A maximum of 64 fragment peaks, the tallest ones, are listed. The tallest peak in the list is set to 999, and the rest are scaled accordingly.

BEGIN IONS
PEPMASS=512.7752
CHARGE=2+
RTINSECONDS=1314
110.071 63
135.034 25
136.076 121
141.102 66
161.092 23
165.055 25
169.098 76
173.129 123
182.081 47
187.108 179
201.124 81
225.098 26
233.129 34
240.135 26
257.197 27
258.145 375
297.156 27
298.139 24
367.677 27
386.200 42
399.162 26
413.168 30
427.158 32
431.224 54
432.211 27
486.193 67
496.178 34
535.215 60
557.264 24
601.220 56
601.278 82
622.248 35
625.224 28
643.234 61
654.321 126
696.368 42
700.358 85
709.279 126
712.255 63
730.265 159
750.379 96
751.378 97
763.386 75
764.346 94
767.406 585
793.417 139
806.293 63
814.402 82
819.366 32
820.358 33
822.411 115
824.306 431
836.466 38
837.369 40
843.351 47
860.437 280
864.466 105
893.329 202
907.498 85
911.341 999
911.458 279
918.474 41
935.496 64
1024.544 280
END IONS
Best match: SVQPVGQAPAA
Posterior probability: 75%
Could also be: LPKNQDAPAA [15%]
What each peak is for the leading candidate: y2 at 161.092, b2-18 at 169.098, b2 at 187.108, y3-18 at 240.135, y3 at 258.145, b3-18 at 297.156, b3-17 at 298.139, b7 at 696.368, b8-17 at 750.379, b8 at 767.406, a9 at 836.466, b9 at 864.466, a10 at 907.498, b10-17 at 918.474, b10 at 935.496, parent at 1024.544

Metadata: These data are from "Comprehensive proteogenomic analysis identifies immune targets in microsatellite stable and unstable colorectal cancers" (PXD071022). The sample was prepared from Homo sapiens. Experimental condition: material: primary tumor tissue (large intestine); clinical group: mucinous adenocarcinoma; extract: HLA class I peptides (W6/32 immunoprecipitation). Peptides analyzed as is, no protease digest. Instrument of acquisition: Orbitrap Ascend.